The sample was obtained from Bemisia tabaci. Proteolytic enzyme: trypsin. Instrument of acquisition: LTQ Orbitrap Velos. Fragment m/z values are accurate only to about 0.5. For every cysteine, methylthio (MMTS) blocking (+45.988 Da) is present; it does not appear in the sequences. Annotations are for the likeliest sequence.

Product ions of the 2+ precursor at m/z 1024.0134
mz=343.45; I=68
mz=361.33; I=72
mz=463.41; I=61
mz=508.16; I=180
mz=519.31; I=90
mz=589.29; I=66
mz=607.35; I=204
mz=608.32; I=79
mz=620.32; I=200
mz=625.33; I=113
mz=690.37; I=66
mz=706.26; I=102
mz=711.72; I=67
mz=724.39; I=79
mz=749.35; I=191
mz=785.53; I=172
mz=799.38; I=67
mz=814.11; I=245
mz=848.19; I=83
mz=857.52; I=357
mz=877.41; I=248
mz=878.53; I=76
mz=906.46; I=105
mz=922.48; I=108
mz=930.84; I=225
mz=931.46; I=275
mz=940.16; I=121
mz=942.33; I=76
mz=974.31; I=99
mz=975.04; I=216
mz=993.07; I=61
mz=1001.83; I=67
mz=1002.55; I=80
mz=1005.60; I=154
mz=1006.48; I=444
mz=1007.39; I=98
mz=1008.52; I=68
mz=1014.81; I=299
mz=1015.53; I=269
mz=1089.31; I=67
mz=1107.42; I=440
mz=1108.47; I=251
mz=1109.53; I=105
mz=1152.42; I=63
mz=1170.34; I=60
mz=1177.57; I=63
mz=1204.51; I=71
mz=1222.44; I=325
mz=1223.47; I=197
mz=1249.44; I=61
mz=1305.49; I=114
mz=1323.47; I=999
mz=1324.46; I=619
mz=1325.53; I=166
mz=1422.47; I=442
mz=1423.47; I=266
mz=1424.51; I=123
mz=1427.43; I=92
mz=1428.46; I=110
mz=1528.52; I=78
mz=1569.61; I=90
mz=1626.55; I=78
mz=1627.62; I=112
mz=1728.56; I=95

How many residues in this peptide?
Length: 19 residues.

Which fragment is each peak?
519.31 = y_5; 607.35 = b_6-H2O; 608.32 = b_6-H2O 13C; 620.32 = y_6; 625.33 = b_6; 706.26 = b_7-H2O; 711.72 = y_13^2; 724.39 = b_7; 749.35 = y_7; 785.53 = y_14^2; 814.11 = y_15^2; 857.52 = y_16^2; 877.41 = y_8; 878.53 = y_8 13C; 930.84 = y_17^2; 940.16 = b_9; 974.31 = y_18^2; 1006.48 = y_9; 1007.39 = y_9 13C; 1014.81 = precursor-H2O^2; 1089.31 = y_10-H2O; 1107.42 = y_10; 1108.47 = y_10 13C; 1152.42 = b_11-H2O; 1170.34 = b_11; 1204.51 = y_11-H2O; 1222.44 = y_11; 1223.47 = y_11 13C; 1305.49 = y_12-H2O; 1323.47 = y_12; 1324.46 = y_12 13C; 1422.47 = y_13; 1423.47 = y_13 13C; 1427.43 = b_13; 1528.52 = b_14; 1569.61 = y_14; 1626.55 = y_15; 1728.56 = b_16

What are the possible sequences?
VSFSGFVTDTEKETSLTAK
Est. probability: 99%
Close rivals: none

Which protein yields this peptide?
Apolipophorins (BEMITA_LOCUS5570, A0A9P0F084), residues 1052 to 1070 (not unique: other genes encoding it, 1).

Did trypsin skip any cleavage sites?
After K12; 1 in total.

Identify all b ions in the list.
b6, b7, b9, b11, b13, b14 and b16.

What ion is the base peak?
The peak at m/z 1323.47 belongs to y_12, i.e. the last 12 residues (TDTEKETSLTAK), charge 1+.